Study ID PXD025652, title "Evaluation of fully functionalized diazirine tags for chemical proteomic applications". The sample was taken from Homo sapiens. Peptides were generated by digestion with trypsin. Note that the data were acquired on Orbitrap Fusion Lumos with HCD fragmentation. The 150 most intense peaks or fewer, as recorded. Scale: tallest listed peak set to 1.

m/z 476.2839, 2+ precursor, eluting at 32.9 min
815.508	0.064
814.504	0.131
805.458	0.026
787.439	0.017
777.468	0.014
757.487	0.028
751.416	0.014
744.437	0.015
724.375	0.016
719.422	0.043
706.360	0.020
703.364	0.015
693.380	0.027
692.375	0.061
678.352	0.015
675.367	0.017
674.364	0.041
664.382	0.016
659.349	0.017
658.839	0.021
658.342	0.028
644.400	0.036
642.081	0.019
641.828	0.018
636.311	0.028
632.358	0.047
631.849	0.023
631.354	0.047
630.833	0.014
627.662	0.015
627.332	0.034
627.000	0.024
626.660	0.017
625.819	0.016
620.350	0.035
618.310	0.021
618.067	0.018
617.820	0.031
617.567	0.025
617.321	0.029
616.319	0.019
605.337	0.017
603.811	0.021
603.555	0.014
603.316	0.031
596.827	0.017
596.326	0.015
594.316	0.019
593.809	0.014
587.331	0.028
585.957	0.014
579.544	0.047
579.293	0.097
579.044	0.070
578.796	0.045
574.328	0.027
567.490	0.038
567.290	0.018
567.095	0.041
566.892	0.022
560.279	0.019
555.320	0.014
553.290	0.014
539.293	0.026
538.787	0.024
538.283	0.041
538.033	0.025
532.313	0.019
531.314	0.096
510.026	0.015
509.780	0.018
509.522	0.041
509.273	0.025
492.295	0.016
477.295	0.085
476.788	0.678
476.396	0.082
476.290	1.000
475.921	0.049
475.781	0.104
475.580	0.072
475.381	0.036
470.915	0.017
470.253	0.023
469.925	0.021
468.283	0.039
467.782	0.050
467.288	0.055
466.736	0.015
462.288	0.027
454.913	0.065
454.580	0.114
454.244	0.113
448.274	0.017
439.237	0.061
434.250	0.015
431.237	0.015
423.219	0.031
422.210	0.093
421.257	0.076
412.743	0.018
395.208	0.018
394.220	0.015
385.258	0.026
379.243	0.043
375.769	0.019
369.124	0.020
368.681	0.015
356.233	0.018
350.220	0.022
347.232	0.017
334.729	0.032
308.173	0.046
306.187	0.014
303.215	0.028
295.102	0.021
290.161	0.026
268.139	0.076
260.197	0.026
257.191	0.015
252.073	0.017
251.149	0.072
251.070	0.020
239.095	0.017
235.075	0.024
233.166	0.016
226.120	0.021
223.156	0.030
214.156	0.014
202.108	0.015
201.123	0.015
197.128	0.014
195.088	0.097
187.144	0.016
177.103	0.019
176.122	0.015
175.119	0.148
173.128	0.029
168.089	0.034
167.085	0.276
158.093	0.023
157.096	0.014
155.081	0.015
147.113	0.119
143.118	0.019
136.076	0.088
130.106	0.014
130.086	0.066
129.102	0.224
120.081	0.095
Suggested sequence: HGLLPSSLK
Confidence: 0.99
Precursor error: -1.8 ppm | Bonds covered: 7 of 8 | From protein: Solute carrier family 15 member 4 (SLC15A4, Q8N697) | Position in protein: 395-403 | Taxon: Homo sapiens | Neutral mass: 950.553 Da
Ion assignments: 129.102 [y1-H2O+]; 130.086 [y1-NH3+]; 130.106 [y1-H2O+ iso1]; 147.113 [y1+]; 195.088 [b2+]; 260.197 [y2+]; 290.161 [b3-H2O+]; 308.173 [b3+]; 347.232 [y3+]; 379.243 [y7++]; 421.257 [b4+]; 531.314 [y5+]; 532.313 [y5+ iso1]; 587.331 [b6-H2O+]; 605.337 [b6+]; 644.400 [y6+]; 664.382 [a7+]; 674.364 [b7-H2O+]; 675.367 [b7-H2O+ iso1]; 692.375 [b7+]; 693.380 [b7+ iso1]; 757.487 [y7+]; 777.468 [a8+]; 787.439 [b8-H2O+]; 805.458 [b8+]; 814.504 [y8+]; 815.508 [y8+ iso1]